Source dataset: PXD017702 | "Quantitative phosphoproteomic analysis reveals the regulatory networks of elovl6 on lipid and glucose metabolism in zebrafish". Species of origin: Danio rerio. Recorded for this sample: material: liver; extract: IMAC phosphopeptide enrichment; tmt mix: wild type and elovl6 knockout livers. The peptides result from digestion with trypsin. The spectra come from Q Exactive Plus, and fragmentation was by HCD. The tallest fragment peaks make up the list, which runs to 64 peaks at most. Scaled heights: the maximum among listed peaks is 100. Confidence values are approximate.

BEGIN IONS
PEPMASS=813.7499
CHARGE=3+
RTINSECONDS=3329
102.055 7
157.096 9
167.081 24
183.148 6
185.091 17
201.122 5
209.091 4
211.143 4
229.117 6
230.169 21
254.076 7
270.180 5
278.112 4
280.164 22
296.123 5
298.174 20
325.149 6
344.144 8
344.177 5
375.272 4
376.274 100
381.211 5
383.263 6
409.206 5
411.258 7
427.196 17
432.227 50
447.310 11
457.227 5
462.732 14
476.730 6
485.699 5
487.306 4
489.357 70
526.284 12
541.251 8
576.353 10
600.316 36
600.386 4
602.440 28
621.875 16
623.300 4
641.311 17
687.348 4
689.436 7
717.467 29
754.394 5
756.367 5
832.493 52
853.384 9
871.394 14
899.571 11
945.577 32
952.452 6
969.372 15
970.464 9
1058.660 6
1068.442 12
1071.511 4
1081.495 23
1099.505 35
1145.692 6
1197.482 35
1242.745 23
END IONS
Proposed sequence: [+229.1629]-SDPASS[+79.9663]DVEPSLLDDLLK[+229.1629]
Chance of being right: 98%
Other candidates: none in contention
Intensity explained: 78%
Cleavages seen: 14 of 17
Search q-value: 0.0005
Species: Danio rerio
Precursor neutral mass: 2438.228 Da
Stretches of unproven order: S1-D2, P3-A4, S6-D7
Assigned peaks:
102.055,E immonium
157.096,int PS-CO
167.081,int PS-H2O
185.091,int PS
201.122,int SL
229.117,int VE
230.169,whole tag
280.164,int PSL-H2O
298.174,int PSL
344.144,int DVE
376.274,y1
411.258,int PSLL
432.227,b2
457.227,int LLDD
489.357,y2
526.284,int PSLLD
600.316,b4
602.440,y3
621.875,y9++
641.311,int PSLLDD
687.348,b5
717.467,y4
756.367,b6-H3PO4
832.493,y5
871.394,b7-H3PO4
945.577,y6
969.372,b7
970.464,b8-H3PO4
1058.660,y7
1068.442,b8
1099.505,b9-H3PO4
1145.692,y8
1197.482,b9
1242.745,y9